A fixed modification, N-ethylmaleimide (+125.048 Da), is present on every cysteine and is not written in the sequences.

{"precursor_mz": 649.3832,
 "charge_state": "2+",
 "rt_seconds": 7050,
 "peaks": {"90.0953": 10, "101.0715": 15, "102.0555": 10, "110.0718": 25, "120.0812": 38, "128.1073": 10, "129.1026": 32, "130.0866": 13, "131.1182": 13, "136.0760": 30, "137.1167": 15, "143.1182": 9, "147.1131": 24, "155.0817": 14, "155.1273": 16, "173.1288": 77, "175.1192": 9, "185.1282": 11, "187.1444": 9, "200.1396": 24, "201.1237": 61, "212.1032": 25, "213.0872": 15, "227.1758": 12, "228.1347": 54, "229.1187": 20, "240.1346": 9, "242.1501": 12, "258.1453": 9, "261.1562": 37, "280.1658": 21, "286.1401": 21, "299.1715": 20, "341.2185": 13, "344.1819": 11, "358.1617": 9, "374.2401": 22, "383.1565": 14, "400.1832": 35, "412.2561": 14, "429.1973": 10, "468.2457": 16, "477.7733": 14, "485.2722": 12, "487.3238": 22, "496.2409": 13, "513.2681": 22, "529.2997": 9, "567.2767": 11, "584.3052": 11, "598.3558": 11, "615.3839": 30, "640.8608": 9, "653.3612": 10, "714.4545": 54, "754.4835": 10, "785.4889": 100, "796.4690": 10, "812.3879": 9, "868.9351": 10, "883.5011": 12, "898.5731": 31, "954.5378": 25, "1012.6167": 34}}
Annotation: 101.0715: Q immonium; 129.1026: y1-18; 130.0866: y1-17; 147.1131: y1; 258.1453: a3; 261.1562: y2; 286.1401: b3; 299.1715: int. NLA; 341.2185: int. INL; 374.2401: y3; 383.1565: b4-17; 400.1832: b4; 412.2561: int. INLA; 485.2722: a5; 487.3238: y4; 496.2409: b5-17; 513.2681: b5; 567.2767: b6-17; 584.3052: b6; 598.3558: y5-17; 615.3839: y5; 640.8608: p-17^2; 714.4545: y6; 785.4889: y7; 898.5731: y8; 1012.6167: y9
Proposed sequence: GDINLAVQLLNK
Confidence: very likely
Alternatives: none found
Molecular formula: C57H100N16O18
Precursor error: +9.0 ppm
Share of listed intensity explained: 47%
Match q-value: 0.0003
Protein: RE66761p (Tom70, Q8MT29)
Position in protein: 492-503

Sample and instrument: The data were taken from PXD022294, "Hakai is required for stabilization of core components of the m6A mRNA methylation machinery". The sample was sourced from Drosophila melanogaster. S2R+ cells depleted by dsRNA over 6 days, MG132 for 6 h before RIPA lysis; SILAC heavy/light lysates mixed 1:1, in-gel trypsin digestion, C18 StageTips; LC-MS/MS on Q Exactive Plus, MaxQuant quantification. Recorded for this sample: strain: S2R+; material: cells; silac mix: Hakai knockdown (heavy) vs lacZ control knockdown (light), forward. Proteins were subjected to digestion with trypsin. The fragmentation method was HCD, and the measurements were made on Q Exactive Plus.